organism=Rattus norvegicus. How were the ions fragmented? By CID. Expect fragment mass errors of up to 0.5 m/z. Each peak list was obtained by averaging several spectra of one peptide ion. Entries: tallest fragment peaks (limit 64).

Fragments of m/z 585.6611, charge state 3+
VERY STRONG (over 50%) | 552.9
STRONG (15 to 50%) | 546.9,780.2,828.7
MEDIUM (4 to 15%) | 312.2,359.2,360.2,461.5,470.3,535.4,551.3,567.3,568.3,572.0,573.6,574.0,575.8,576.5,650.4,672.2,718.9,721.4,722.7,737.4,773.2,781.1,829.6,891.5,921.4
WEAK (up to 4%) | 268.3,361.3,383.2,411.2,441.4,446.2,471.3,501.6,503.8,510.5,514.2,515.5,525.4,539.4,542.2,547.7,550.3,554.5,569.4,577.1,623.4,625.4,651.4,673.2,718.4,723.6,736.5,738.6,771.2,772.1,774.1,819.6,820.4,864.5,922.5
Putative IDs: {"VPDTPLLQGIADYKPK": "99%"}
Theoretical neutral mass: 1753.9614 Da; Share of listed intensity explained: 58%; Backbone bonds with an ion: 10 of 15; Source protein: Transcobalamin-2 (Tcn2, Q9R0D6); Residues: 400-415; Organism: Rattus norvegicus; Order taken from the database: P5-L7, Y13-K16
Peaks accounted for:
535.4 → y4
650.4 → y5
721.4 → y6
891.5 → y8
672.2 → y12 2+
722.7 → y13 2+
780.2 → y14 2+
828.7 → y15 2+
552.9 → y15 3+
312.2 → b3
736.5 → b7
864.5 → b8
921.4 → b9
546.9 → y15-H2O 3+
651.4 → y5 13C
922.5 → b9 13C